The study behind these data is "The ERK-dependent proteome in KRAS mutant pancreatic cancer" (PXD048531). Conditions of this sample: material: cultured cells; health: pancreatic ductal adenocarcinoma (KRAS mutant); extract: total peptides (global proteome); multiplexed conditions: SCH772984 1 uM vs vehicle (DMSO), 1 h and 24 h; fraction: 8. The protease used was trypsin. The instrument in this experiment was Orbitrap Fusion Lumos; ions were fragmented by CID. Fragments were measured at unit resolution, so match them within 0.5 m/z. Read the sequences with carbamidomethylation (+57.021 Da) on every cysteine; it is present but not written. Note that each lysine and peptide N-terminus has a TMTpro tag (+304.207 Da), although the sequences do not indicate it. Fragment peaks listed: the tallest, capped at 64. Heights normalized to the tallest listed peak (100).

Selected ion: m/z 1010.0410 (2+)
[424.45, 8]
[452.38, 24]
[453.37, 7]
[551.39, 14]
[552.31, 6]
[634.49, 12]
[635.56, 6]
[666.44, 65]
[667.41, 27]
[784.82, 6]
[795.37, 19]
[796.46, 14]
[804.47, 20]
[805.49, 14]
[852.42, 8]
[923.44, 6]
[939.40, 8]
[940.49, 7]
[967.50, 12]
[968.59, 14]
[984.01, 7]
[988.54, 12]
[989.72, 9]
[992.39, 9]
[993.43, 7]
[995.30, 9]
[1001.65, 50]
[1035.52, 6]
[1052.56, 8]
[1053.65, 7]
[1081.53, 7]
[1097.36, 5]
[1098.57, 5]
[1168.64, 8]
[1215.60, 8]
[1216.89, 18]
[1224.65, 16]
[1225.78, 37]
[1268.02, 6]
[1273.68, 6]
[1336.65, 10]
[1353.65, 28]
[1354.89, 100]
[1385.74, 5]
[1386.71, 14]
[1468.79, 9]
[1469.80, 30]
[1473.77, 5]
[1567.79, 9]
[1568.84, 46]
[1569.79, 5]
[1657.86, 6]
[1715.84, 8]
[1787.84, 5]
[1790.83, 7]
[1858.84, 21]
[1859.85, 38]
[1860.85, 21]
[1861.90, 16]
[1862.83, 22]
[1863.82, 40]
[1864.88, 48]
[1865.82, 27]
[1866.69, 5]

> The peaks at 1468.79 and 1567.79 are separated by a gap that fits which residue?
A residue mass of 99.07, that of valine (V), matches the observed gap of 99.00.

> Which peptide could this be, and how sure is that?
FVDEGSLYGLSIATSR, very high

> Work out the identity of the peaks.
| m/z | ion |
|---|---|
| 634.49 | y6 |
| 804.47 | y8 |
| 967.50 | y9 |
| 1224.65 | y12 |
| 1353.65 | y13 |
| 1468.79 | y14 |
| 1567.79 | y15 |
| 452.38 | b1 |
| 551.39 | b2 |
| 666.44 | b3 |
| 795.37 | b4 |
| 852.42 | b5 |
| 939.40 | b6 |
| 1052.56 | b7 |
| 1215.60 | b8 |
| 1385.74 | b10 |
| 1336.65 | y13-NH3 |
| 1035.52 | b7-NH3 |
| 424.45 | a1 |
| 453.37 | b1 isotope |
| 552.31 | b2 isotope |
| 635.56 | y6 isotope |
| 667.41 | b3 isotope |

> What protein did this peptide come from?
U3 small nucleolar RNA-associated protein 18 homolog (UTP18, Q9Y5J1), residues 420 to 435.

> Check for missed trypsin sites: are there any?
None were missed.

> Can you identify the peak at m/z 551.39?
m/z 551.39, ion b2, the first 2 residues (FV), charge 1+.